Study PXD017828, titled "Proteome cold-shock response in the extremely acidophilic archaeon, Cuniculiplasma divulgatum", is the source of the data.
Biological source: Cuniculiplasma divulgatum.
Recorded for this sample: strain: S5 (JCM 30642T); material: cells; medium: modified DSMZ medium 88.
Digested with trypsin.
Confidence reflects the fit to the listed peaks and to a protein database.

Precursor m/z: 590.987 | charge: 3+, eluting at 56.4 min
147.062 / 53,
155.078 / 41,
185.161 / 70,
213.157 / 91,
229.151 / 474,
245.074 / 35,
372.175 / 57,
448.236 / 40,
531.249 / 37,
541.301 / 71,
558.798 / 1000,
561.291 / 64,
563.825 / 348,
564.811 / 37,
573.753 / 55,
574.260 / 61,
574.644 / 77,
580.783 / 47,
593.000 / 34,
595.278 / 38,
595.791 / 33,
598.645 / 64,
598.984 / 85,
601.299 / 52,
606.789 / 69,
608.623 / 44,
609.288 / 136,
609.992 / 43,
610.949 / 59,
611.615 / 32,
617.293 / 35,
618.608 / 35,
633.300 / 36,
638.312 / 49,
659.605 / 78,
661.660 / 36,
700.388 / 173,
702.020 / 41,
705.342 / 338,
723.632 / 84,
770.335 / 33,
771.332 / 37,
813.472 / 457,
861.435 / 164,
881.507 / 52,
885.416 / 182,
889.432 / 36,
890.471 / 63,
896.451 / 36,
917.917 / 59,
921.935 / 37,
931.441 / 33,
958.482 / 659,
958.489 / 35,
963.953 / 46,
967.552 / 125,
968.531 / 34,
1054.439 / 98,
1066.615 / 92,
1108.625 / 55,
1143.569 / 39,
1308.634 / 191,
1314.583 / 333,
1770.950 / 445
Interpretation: KLTIEDIPGVGEATAEK
Est. probability: 90%
Molecular formula: C77H131N19O28
Calculated mass: 1769.9411 Da
Explained intensity: 33%
Source protein: DNA repair and recombination protein RadA (radA, A0A1N5SRZ5)
Position in protein: 19-35
Observed mass: 1769.939 Da
Order not fixed by the main ion series: K1-D6, G11-A13, T14-K17
Assignments:
147.062 / 53 unknown,
155.078 / 41 unknown,
185.161 / 70 unknown,
213.157 / 91 unknown,
229.151 / 474 unknown,
245.074 / 35 unknown,
372.175 / 57 unknown,
448.236 / 40 y4,
531.249 / 37 unknown,
541.301 / 71 unknown,
558.798 / 1000 unknown,
561.291 / 64 unknown,
563.825 / 348 unknown,
564.811 / 37 unknown,
573.753 / 55 unknown,
574.260 / 61 unknown,
574.644 / 77 unknown,
580.783 / 47 unknown,
593.000 / 34 unknown,
595.278 / 38 unknown,
595.791 / 33 unknown,
598.645 / 64 unknown,
598.984 / 85 unknown,
601.299 / 52 unknown,
606.789 / 69 unknown,
608.623 / 44 unknown,
609.288 / 136 unknown,
609.992 / 43 unknown,
610.949 / 59 unknown,
611.615 / 32 unknown,
617.293 / 35 unknown,
618.608 / 35 unknown,
633.300 / 36 unknown,
638.312 / 49 unknown,
659.605 / 78 unknown,
661.660 / 36 unknown,
700.388 / 173 b6,
702.020 / 41 unknown,
705.342 / 338 y7,
723.632 / 84 unknown,
770.335 / 33 unknown,
771.332 / 37 unknown,
813.472 / 457 b7,
861.435 / 164 y9,
881.507 / 52 unknown,
885.416 / 182 unknown,
889.432 / 36 unknown,
890.471 / 63 unknown,
896.451 / 36 unknown,
917.917 / 59 unknown,
921.935 / 37 unknown,
931.441 / 33 unknown,
958.482 / 659 y10,
958.489 / 35 unknown,
963.953 / 46 unknown,
967.552 / 125 b9,
968.531 / 34 unknown,
1054.439 / 98 unknown,
1066.615 / 92 b10,
1108.625 / 55 unknown,
1143.569 / 39 unknown,
1308.634 / 191 unknown,
1314.583 / 333 unknown,
1770.950 / 445 p